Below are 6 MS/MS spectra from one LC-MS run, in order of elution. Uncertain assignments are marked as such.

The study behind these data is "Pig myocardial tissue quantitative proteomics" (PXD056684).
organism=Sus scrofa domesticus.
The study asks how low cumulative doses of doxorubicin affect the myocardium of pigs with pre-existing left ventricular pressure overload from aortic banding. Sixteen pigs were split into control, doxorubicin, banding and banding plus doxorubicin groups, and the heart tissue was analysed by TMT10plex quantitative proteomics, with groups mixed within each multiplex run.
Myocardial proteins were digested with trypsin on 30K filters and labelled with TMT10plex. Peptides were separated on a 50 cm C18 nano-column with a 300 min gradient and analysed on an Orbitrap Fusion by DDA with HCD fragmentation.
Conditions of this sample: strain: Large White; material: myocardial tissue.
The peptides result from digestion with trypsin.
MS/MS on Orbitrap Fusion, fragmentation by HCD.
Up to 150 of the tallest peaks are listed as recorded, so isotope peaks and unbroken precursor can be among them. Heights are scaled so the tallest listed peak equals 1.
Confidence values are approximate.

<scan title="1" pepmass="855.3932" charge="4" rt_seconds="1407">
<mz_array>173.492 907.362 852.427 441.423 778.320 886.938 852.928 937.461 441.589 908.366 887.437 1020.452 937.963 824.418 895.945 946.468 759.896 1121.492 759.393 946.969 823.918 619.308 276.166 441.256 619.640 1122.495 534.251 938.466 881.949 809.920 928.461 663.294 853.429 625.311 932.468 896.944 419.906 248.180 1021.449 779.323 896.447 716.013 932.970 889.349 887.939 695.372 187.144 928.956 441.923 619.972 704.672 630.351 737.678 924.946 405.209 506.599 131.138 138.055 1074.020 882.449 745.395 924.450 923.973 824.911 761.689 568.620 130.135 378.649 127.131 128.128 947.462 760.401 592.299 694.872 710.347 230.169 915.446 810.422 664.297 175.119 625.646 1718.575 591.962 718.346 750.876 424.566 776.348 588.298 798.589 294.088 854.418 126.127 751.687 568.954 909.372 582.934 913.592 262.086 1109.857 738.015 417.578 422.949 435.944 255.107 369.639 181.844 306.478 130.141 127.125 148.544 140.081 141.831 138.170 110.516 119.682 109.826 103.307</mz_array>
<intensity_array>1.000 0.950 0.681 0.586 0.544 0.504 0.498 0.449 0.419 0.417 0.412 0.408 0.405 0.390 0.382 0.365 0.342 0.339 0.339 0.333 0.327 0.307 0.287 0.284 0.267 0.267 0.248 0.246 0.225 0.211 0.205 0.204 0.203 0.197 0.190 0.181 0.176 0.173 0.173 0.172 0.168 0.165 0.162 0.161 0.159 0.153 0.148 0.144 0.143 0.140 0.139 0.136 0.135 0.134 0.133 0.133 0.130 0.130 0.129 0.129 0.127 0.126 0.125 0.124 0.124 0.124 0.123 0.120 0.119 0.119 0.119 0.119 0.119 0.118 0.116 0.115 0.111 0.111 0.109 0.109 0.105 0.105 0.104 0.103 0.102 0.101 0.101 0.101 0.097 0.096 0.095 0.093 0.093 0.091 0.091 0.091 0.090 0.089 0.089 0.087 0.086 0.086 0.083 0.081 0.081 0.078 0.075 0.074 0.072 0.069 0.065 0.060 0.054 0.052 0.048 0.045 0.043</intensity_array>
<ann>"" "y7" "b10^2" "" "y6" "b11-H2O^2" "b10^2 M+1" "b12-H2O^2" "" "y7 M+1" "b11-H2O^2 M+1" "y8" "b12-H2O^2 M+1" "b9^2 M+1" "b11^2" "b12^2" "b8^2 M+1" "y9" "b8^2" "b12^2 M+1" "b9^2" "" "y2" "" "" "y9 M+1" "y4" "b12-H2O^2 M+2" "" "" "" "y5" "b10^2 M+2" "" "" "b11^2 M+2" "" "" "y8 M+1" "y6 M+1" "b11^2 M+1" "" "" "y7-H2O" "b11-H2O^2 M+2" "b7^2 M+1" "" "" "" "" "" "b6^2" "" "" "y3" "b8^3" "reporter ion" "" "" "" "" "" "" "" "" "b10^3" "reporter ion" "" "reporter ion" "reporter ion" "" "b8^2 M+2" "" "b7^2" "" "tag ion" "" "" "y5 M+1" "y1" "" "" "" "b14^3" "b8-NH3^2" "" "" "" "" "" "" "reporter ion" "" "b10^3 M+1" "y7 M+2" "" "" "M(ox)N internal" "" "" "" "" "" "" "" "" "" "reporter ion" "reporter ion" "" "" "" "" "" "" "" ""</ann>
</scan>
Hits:
  (tmt)-K(tmt)REEEEEEEGSTM(ox)NGSTIEDEEETR selected as M+1, probability 0.95
PTMs: a TMT 6/10/11-plex tag on the N-terminus, a TMT 6/10/11-plex tag on K1 and oxidation on M13 | Chemical formula: C130[13C]8H223N35[15N]2O61S | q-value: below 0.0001 | Observed mass: 3417.544 Da (M+1 peak)

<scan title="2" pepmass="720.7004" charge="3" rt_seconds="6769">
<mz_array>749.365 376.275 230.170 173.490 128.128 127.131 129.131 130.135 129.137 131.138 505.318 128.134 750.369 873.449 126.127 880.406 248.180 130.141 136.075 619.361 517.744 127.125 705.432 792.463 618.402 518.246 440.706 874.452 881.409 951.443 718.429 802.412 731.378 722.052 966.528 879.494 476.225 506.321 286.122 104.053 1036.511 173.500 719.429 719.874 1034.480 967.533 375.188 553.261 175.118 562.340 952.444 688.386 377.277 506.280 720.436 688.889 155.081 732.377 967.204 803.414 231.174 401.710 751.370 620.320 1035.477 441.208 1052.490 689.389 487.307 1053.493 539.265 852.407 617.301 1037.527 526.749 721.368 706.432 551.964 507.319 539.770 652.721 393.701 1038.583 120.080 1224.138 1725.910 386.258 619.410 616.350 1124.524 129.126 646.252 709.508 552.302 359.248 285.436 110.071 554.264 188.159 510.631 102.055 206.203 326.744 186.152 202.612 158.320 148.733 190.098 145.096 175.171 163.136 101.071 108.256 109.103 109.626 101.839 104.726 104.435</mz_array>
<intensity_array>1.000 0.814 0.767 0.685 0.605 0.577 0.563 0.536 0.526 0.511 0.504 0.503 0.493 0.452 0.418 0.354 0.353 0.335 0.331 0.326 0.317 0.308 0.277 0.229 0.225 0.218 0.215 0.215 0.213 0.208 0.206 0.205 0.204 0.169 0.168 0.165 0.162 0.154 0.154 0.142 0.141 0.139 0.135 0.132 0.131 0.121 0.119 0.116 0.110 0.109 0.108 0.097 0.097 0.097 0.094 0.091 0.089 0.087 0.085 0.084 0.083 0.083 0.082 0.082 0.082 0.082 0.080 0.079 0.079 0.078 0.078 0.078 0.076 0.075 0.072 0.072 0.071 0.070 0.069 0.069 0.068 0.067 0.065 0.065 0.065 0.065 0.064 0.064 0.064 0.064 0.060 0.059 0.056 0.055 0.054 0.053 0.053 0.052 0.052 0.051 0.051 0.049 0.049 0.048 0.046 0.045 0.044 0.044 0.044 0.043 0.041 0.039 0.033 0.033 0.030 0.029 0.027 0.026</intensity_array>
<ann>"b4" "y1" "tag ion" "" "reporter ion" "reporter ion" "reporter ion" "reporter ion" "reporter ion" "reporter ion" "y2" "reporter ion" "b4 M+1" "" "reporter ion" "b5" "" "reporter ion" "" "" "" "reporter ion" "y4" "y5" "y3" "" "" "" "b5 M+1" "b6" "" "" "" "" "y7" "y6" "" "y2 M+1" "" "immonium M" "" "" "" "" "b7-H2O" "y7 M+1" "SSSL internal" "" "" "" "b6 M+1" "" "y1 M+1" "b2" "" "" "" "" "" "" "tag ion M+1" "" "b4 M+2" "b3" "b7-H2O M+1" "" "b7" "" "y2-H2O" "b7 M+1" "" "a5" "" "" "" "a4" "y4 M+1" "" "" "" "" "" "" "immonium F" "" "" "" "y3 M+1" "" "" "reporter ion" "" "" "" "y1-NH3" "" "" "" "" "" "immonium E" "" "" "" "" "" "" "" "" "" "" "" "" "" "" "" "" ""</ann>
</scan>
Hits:
  (tmt)-FENEMATAASSSSLEK(tmt), probability 0.99
PTMs: a TMT 6/10/11-plex tag on the N-terminus and a TMT 6/10/11-plex tag on K16 | Chemical formula: C86[13C]8H152N20[15N]2O33S | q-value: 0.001 | Observed mass: 2159.079 Da | Termini: one end was not made by the enzyme

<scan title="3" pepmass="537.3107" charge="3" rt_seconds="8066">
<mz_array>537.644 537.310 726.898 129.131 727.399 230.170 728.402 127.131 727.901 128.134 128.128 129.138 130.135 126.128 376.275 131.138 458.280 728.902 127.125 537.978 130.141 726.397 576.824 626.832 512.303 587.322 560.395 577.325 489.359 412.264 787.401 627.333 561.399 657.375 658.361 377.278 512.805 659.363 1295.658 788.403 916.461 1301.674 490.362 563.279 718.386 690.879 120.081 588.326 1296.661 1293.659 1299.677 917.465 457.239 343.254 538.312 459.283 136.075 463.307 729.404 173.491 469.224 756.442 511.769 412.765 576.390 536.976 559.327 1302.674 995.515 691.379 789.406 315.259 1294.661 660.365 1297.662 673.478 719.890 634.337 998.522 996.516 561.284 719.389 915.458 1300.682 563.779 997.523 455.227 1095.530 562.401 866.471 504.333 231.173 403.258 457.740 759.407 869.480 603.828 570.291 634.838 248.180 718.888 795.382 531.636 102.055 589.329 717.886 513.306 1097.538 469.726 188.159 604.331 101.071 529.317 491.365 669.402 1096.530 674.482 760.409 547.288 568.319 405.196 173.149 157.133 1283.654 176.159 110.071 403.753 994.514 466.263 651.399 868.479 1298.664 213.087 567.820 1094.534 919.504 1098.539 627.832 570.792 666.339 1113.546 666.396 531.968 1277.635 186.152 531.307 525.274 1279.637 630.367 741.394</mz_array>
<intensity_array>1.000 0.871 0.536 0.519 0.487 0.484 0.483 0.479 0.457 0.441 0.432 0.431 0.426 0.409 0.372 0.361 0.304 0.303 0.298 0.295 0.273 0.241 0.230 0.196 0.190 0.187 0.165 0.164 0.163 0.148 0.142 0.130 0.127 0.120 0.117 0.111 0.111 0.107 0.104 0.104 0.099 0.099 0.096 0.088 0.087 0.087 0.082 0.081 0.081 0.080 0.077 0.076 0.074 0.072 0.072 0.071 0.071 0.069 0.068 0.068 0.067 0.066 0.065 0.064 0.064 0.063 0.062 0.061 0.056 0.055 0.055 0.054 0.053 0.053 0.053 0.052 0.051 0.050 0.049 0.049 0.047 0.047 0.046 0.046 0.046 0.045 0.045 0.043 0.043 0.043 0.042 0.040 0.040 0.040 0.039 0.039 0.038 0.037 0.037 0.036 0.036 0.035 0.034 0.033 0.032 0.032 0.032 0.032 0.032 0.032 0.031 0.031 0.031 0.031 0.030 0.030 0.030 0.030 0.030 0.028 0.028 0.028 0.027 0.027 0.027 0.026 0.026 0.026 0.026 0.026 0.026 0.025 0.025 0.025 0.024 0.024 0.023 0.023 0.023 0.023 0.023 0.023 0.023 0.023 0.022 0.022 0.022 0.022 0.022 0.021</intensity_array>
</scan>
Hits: not identified
Observed mass: 1608.910 Da

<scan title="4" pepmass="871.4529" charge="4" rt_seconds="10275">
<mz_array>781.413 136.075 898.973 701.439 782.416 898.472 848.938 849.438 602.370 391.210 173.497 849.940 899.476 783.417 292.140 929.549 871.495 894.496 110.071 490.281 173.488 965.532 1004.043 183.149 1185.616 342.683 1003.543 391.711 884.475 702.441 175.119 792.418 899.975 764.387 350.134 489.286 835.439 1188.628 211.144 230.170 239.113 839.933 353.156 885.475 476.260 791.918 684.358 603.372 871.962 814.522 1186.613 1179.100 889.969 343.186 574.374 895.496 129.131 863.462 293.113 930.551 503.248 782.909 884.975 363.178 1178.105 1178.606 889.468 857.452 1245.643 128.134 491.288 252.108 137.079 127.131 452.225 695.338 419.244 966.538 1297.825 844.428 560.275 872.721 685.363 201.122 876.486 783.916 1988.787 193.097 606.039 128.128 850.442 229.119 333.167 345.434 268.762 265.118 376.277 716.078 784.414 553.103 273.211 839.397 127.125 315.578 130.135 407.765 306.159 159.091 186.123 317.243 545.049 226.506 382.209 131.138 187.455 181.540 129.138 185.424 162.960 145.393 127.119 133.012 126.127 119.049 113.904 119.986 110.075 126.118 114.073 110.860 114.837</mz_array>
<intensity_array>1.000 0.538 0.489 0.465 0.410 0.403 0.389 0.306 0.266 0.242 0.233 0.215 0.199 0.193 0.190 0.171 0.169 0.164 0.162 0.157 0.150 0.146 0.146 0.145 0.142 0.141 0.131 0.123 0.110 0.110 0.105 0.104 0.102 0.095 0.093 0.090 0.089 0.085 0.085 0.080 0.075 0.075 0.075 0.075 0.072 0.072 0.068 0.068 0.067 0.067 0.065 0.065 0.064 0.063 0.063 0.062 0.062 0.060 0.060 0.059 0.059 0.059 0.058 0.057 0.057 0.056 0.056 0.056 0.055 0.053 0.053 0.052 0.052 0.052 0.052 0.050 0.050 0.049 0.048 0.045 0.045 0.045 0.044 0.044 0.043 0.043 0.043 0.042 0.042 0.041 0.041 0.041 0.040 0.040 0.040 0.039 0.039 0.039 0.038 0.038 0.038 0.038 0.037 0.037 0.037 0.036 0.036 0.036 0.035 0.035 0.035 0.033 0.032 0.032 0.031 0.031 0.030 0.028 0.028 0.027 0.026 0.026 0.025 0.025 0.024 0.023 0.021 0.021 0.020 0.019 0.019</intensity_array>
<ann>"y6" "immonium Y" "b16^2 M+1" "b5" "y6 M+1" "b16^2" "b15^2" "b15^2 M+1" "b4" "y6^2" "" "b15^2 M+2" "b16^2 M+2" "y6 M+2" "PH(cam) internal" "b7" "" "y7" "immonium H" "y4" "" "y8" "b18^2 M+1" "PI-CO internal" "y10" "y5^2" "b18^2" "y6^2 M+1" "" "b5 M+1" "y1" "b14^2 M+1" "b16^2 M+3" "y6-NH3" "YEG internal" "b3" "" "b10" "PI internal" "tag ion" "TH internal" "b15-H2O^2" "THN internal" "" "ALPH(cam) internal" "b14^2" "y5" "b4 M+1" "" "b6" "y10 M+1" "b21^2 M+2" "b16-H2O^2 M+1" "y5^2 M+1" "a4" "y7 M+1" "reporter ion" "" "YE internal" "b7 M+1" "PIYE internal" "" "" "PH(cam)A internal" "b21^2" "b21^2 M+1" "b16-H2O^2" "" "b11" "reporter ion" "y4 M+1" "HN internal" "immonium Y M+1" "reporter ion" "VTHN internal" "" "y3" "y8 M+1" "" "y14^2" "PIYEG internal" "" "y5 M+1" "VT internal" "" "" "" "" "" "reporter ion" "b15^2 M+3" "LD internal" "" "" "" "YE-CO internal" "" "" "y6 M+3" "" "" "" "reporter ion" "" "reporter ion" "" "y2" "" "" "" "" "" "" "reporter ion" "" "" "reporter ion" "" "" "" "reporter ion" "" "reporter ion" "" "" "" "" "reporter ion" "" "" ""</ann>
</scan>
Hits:
  (tmt)-TTGIVLDSGDGVTHNVPIYEGYALPH(cam)AIMR, probability 0.90
PTMs: a TMT 6/10/11-plex tag on the N-terminus and carbamidomethylation on H26 | Chemical formula: C152[13C]4H245N40[15N]O47S | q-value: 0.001 | Observed mass: 3481.782 Da

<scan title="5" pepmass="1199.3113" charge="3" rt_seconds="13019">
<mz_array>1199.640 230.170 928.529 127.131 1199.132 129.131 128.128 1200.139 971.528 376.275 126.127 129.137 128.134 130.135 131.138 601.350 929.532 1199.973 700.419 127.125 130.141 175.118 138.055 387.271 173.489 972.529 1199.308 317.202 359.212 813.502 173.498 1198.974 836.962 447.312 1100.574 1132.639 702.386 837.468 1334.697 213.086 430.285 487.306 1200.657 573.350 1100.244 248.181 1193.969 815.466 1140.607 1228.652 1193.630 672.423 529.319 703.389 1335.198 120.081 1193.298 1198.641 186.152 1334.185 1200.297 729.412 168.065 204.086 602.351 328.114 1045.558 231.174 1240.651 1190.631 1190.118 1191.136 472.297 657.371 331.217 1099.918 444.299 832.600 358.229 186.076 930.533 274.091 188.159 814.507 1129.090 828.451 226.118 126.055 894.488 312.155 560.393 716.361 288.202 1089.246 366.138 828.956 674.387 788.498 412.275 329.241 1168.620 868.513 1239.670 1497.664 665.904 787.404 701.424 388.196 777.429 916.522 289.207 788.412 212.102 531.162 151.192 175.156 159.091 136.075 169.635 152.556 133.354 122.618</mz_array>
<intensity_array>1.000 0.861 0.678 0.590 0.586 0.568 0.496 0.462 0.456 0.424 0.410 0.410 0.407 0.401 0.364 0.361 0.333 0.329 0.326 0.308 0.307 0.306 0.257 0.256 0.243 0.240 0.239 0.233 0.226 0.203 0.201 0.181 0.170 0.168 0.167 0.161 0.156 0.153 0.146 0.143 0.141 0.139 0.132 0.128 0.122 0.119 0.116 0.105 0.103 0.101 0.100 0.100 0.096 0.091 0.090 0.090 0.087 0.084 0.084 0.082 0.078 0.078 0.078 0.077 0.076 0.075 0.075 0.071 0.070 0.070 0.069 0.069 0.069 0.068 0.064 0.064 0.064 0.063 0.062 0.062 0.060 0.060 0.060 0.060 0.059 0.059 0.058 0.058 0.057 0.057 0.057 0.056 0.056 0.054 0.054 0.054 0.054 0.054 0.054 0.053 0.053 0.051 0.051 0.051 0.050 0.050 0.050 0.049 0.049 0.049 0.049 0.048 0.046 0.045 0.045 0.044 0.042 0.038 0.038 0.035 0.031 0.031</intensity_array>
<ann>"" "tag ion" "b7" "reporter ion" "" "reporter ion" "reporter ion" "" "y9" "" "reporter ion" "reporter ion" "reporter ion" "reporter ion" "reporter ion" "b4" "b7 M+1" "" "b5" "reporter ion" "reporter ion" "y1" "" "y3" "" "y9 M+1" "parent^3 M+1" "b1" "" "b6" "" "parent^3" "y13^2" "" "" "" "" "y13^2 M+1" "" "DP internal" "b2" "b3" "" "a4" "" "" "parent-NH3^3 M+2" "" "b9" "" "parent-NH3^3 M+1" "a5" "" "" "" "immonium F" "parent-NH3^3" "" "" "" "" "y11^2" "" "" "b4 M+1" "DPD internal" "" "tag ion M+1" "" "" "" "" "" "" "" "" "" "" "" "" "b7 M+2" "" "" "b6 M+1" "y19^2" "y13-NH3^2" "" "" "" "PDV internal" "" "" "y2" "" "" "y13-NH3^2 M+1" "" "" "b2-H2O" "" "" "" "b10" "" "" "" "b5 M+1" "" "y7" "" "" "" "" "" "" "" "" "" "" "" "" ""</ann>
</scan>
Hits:
  (tmt)-SLGNVIDPDVVINGGQDQSK(tmt)EPPFGADVLR selected as M+1, probability 0.85
  (tmt)-SLGNVIDPDVVIN(deam)GGQDQSK(tmt)EPPFGADVLR, probability 0.15
PTMs: a TMT 6/10/11-plex tag on the N-terminus and a TMT 6/10/11-plex tag on K20 | Chemical formula: C152[13C]8H258N40[15N]2O51 | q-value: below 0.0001 | Observed mass: 3594.912 Da (M+1 peak)

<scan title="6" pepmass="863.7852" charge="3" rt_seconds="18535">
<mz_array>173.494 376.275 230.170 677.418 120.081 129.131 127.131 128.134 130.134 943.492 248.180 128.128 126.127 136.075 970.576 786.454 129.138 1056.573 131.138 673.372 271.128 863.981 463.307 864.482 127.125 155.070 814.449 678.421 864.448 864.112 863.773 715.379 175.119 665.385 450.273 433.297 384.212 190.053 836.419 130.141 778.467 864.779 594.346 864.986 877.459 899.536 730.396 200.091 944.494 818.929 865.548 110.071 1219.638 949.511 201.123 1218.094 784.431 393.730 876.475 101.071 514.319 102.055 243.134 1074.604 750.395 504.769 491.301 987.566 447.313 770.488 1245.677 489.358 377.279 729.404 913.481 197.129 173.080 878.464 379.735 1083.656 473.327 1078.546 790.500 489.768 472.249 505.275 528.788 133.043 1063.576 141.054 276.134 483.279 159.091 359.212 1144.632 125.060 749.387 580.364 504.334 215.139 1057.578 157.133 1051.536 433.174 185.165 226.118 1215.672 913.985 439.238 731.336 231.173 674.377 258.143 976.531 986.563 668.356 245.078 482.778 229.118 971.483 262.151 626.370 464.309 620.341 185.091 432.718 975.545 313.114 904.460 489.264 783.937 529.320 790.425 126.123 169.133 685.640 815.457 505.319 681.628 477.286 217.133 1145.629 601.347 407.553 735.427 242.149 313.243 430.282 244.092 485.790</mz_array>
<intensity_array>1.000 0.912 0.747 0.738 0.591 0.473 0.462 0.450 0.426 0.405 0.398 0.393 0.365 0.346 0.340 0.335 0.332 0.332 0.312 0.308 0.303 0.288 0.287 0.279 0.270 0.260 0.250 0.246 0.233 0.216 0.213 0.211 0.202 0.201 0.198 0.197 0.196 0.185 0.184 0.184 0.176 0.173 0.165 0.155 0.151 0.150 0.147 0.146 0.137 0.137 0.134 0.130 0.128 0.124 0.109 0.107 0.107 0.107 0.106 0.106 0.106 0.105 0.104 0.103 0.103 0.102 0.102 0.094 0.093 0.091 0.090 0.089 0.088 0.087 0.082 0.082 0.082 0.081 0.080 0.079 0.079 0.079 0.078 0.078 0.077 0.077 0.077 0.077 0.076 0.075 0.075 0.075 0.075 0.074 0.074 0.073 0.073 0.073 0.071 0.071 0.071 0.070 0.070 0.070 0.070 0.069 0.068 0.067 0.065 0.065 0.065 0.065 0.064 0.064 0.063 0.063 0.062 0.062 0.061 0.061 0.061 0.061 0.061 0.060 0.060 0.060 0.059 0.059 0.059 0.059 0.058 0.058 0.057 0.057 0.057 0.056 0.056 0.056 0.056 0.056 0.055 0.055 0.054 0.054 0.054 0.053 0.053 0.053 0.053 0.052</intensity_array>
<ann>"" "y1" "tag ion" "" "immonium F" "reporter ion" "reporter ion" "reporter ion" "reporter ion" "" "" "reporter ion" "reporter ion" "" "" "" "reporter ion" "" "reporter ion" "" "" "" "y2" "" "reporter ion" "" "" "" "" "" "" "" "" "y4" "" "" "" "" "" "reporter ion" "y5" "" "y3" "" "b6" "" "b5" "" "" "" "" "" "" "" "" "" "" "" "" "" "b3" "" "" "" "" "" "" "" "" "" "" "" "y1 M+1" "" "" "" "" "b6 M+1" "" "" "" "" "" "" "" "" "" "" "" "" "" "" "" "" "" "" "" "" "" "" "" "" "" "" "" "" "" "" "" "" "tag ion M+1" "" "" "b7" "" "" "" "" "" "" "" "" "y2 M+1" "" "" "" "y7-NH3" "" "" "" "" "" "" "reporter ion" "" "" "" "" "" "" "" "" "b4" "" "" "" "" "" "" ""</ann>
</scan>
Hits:
  (tmt)-NAVSQ(deam)FVSSMSASADVLAMSK(tmt), probability 0.45
  (tmt)-N(deam)AVSQFVSSMSASADVLAMSK(tmt), probability 0.40
  (tmt)-NAVSQFVSSMSASADVLAMSK(tmt) selected as M+1, probability 0.10
Observed mass: 2588.334 Da